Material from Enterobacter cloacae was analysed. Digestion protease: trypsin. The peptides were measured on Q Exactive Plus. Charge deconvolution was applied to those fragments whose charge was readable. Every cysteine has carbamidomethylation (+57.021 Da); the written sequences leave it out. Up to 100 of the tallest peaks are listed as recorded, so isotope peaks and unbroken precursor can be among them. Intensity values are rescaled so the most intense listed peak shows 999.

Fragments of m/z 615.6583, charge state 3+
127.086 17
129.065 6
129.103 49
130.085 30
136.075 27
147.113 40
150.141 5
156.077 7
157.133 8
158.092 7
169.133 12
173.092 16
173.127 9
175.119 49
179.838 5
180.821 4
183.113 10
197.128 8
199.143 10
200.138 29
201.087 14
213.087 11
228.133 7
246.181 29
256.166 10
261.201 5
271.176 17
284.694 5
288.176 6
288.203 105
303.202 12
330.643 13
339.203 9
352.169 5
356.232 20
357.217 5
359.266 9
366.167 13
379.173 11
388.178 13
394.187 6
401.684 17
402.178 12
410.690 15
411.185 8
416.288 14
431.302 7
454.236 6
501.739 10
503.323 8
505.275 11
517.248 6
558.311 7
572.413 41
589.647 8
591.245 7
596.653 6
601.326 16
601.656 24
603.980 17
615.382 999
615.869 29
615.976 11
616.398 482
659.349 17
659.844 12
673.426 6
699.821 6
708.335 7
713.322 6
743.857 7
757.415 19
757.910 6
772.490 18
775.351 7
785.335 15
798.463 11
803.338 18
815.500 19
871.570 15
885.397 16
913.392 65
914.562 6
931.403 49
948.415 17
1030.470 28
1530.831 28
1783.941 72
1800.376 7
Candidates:
1. EAAHEAGHQVVDK[Carbamyl]AIVK (0.85)
PTMs: carbamylation on K13
Calculated mass: 1843.9541 Da
Precursor error: -0.5 ppm
Intensity explained: 16%
Bonds covered: 8 of 16
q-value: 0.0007
Source protein: Molybdenum cofactor biosynthesis protein B (moaB, A0A7H8UJ15)
Residues: 35-51
Taxon: Enterobacter cloacae
Annotation:
ion	m/z
y1-H2O	129.103
y1-NH3	130.085
y1	147.113
a2	173.092
b2	201.087
y2	246.181
internal-K[Carbamyl]AI	356.232
y3	359.266
internal-AGHQ	394.187
b8 2+	402.178
b6-H2O	591.245
b13-NH3 2+	699.821
b13 2+	708.335
b14 2+	743.857
a8	775.351
b8-H2O	785.335
y7-NH3	798.463
b8	803.338
y7	815.500
b9-H2O	913.392
y8	914.562
b9	931.403
b10	1030.470